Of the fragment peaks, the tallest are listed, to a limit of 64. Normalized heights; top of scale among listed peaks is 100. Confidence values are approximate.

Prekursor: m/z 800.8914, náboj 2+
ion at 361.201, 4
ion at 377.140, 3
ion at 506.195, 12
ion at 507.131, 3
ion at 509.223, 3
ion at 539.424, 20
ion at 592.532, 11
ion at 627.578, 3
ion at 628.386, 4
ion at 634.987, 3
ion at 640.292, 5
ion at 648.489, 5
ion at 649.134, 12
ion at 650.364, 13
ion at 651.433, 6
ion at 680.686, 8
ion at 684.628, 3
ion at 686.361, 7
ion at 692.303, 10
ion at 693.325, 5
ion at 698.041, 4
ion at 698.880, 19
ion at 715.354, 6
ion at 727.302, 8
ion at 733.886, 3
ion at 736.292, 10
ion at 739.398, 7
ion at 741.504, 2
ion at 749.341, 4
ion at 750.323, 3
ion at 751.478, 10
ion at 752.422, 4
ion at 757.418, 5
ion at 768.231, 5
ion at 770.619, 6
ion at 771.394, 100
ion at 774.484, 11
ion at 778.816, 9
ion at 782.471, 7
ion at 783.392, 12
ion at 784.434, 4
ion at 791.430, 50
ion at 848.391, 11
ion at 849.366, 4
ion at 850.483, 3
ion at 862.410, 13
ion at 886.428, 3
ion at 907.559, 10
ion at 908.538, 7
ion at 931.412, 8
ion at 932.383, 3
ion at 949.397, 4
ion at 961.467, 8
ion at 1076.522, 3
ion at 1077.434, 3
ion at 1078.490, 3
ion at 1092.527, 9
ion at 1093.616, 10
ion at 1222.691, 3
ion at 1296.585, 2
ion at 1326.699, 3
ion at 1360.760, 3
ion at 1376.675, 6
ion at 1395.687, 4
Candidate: SHGNLMVFSGNANPR
How sure: 0.90
Close rivals: none close
Monoisotopic mass: 1599.7576 Da | Mass error: +6.6 ppm | Matched intensity: 9% | Bond coverage: 5 of 14 | Organism: Acidithiobacillus caldus | Measured neutral mass: 1599.768 Da | Residues whose order the peaks leave open: S1-H2, G3-L5, S9-R15
Interpreted peaks:
ion at 361.201, 4 none
ion at 377.140, 3 none
ion at 506.195, 12 none
ion at 507.131, 3 none
ion at 509.223, 3 none
ion at 539.424, 20 none
ion at 592.532, 11 none
ion at 627.578, 3 none
ion at 628.386, 4 none
ion at 634.987, 3 none
ion at 640.292, 5 b6+
ion at 648.489, 5 none
ion at 649.134, 12 none
ion at 650.364, 13 none
ion at 651.433, 6 none
ion at 680.686, 8 none
ion at 684.628, 3 none
ion at 686.361, 7 none
ion at 692.303, 10 none
ion at 693.325, 5 none
ion at 698.041, 4 none
ion at 698.880, 19 none
ion at 715.354, 6 y7+
ion at 727.302, 8 none
ion at 733.886, 3 none
ion at 736.292, 10 none
ion at 739.398, 7 none
ion at 741.504, 2 none
ion at 749.341, 4 none
ion at 750.323, 3 none
ion at 751.478, 10 none
ion at 752.422, 4 none
ion at 757.418, 5 none
ion at 768.231, 5 none
ion at 770.619, 6 none
ion at 771.394, 100 none
ion at 774.484, 11 none
ion at 778.816, 9 none
ion at 782.471, 7 none
ion at 783.392, 12 none
ion at 784.434, 4 none
ion at 791.430, 50 none
ion at 848.391, 11 none
ion at 849.366, 4 none
ion at 850.483, 3 none
ion at 862.410, 13 y8+
ion at 886.428, 3 b8+
ion at 907.559, 10 none
ion at 908.538, 7 none
ion at 931.412, 8 none
ion at 932.383, 3 none
ion at 949.397, 4 none
ion at 961.467, 8 y9+
ion at 1076.522, 3 none
ion at 1077.434, 3 none
ion at 1078.490, 3 none
ion at 1092.527, 9 y10+
ion at 1093.616, 10 none
ion at 1222.691, 3 none
ion at 1296.585, 2 none
ion at 1326.699, 3 none
ion at 1360.760, 3 none
ion at 1376.675, 6 y13+
ion at 1395.687, 4 none

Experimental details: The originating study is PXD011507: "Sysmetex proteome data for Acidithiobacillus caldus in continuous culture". Species of origin: Acidithiobacillus caldus. Peptides were generated by digestion with trypsin. The mass spectrometer used was LTQ Orbitrap Elite, with CID as the fragmentation method.